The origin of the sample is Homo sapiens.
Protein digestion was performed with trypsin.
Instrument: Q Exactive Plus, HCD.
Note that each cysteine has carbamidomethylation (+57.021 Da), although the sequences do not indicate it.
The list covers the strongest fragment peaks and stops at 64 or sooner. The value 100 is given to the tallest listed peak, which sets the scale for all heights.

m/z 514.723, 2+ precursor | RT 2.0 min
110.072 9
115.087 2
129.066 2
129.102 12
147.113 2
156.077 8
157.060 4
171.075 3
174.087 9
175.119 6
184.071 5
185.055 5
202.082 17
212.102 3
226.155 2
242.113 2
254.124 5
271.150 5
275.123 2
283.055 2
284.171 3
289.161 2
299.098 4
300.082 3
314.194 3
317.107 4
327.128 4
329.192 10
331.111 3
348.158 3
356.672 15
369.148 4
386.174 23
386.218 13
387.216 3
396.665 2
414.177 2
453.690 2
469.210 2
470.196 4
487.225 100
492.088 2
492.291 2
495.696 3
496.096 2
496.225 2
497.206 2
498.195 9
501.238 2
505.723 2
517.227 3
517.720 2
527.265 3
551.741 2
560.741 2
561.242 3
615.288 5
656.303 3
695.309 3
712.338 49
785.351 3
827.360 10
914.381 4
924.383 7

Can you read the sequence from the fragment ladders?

The neutral mass is 1027.431 Da for the 2+ precursor at m/z 514.723.

y series, read from the C-terminus, beginning at water plus a proton (19.018):
y1 175.119: +156.101 = R
y2 289.161: +114.042 = N
y3 386.218: +97.057 = P
y4 501.238: +115.020 = D
y5 615.288: +114.050 = N
y6 712.338: +97.050 = P
y7 827.360: +115.022 = D
y8 914.381: +87.021 = S
MH+ exceeds the last y ion by 114.06, corresponding to N

b-ion ladder, read starting at the N-terminus, from a single proton (1.007):
b2 202.082: +201.075 = a gap that fits N + S (order open)
b3 317.107: +115.025 = D

Result: NSDPNDPNR, 1027.432 Da (calculated).

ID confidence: 0.99
Peaks accounted for: 174.087 -> a2 | 175.119 -> y1 | 184.071 -> b2-H2O | 185.055 -> b2-NH3 | 202.082 -> b2 | 271.150 -> y2-H2O | 289.161 -> y2 | 299.098 -> b3-H2O | 300.082 -> b3-NH3 | 317.107 -> b3 | 327.128 -> internal DPN | 348.158 -> y6-NH3++ | 356.672 -> y6++ | 386.218 -> y3 | 501.238 -> y4 | 505.723 -> parent-H2O++ | 615.288 -> y5 | 695.309 -> y6-NH3 | 712.338 -> y6 | 827.360 -> y7 | 914.381 -> y8